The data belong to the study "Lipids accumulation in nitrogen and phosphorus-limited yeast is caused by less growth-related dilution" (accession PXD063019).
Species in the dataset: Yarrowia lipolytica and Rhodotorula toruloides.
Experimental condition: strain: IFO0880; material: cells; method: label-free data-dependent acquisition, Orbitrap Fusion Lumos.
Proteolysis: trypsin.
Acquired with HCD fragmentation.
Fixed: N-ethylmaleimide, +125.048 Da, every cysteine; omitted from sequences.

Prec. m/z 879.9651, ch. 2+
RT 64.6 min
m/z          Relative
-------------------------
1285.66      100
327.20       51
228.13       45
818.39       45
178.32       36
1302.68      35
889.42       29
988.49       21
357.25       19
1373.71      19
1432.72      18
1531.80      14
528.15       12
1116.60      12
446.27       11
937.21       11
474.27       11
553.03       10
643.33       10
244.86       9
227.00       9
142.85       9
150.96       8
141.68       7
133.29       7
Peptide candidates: {"VQVFPTVVAPGSATEEK": "probable, 90%"}
Theoretical neutral mass: 1757.9200 Da; Share of listed intensity explained: 63%; Bonds covered: 6 of 16; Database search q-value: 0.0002; Source protein: Probable methionine--tRNA ligase, mitochondrial (FGENESH: predicted gene_7.383, A0A0K3CHM2); Measured neutral mass: 1757.916 Da; Stretches of unproven order: V1-Q2, P5-V7, P10-K17
Peak identities: y13 (1285.66) | b3 (327.20) | b2 (228.13) | y8 (818.39) | y9 (889.42) | y10 (988.49) | y14 (1432.72) | y15 (1531.80) | a4 (446.27) | b4 (474.27) | y13^2+ (643.33)